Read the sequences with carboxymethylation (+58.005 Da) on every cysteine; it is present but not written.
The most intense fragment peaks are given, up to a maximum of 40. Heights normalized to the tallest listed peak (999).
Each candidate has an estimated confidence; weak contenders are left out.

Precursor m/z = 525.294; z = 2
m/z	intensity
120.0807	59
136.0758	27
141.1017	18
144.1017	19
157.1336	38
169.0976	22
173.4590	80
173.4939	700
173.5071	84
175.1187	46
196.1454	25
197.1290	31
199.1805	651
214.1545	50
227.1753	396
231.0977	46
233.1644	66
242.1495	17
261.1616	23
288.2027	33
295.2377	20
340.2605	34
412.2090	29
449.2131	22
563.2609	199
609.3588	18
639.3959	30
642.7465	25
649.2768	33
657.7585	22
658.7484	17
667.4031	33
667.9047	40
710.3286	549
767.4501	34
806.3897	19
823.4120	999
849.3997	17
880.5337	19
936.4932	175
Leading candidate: ILLFNCLR - 99%
Monoisotopic mass: 1048.5739 Da
Intensity explained: 69%
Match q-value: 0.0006
Source protein: Sushi domain-containing protein (CD55, A0A8D1VVP0)
Taxon: Sus scrofa
Neutral mass: 1048.573 Da
Order taken from the database: none
Peak identities:
120.0807	59	immonium F
136.0758	27	unknown
141.1017	18	unknown
144.1017	19	unknown
157.1336	38	unknown
169.0976	22	unknown
173.4590	80	unknown
173.4939	700	unknown
173.5071	84	unknown
175.1187	46	y1
196.1454	25	unknown
197.1290	31	unknown
199.1805	651	a2
214.1545	50	unknown
227.1753	396	b2
231.0977	46	unknown
233.1644	66	int LF-CO
242.1495	17	unknown
261.1616	23	int LF
288.2027	33	y2
295.2377	20	unknown
340.2605	34	b3
412.2090	29	y6++
449.2131	22	y3
563.2609	199	y4
609.3588	18	unknown
639.3959	30	unknown
642.7465	25	unknown
649.2768	33	unknown
657.7585	22	unknown
658.7484	17	unknown
667.4031	33	unknown
667.9047	40	unknown
710.3286	549	y5
767.4501	34	unknown
806.3897	19	y6-NH3
823.4120	999	y6
849.3997	17	unknown
880.5337	19	unknown
936.4932	175	y7

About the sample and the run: Sample source (organism): Sus scrofa. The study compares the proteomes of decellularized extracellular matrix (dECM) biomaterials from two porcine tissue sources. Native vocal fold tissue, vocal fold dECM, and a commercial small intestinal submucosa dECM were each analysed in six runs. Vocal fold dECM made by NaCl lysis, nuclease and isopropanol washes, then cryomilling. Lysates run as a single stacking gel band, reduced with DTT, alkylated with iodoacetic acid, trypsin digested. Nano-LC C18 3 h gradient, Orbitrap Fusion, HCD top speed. Recorded for this sample: material: vocal fold; treatment: decellularized. Digestion was done with trypsin. Which instrument? Orbitrap Fusion.